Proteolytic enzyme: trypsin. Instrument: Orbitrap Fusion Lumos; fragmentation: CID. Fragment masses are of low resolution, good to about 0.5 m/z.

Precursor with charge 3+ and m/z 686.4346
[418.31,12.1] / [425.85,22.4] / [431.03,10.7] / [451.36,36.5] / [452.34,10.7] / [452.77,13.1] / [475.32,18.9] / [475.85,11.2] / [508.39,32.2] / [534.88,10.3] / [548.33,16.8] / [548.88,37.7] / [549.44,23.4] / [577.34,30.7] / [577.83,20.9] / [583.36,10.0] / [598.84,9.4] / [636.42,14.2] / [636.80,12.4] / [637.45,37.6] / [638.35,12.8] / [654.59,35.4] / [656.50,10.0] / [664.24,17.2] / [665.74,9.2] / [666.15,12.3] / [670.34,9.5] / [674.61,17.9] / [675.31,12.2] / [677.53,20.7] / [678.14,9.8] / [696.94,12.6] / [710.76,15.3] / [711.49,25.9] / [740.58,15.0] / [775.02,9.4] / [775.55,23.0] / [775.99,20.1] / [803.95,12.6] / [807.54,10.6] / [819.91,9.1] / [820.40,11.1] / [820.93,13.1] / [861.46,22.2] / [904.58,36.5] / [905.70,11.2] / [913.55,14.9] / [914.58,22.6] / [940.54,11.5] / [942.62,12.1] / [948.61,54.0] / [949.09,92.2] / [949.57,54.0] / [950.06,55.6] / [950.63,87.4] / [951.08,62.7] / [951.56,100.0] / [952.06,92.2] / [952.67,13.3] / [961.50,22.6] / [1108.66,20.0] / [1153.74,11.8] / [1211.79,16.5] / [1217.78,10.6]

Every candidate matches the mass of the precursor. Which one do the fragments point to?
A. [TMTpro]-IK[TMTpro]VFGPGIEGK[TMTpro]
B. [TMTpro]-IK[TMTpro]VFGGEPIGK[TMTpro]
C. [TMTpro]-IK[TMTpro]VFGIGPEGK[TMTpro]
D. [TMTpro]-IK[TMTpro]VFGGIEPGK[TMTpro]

A, [TMTpro]-IK[TMTpro]VFGPGIEGK[TMTpro]. Count of matched b and y ions: 20 for A, 17 for B, 18 for C and 16 for D.

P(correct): 99%
What each peak is: 418.31: b(1); 425.85: b(2)++; 451.36: y(1); 452.34: y(1) isotope; 452.77: y(6)++; 508.39: y(2); 548.88: b(4)++; 577.34: b(5)++; 637.45: y(3); 638.35: y(3) isotope; 654.59: b(7)++; 775.55: b(9)++; 803.95: b(10)++; 807.54: y(5); 904.58: y(6); 905.70: y(6) isotope; 949.57: b(3); 1108.66: y(8); 1153.74: b(5)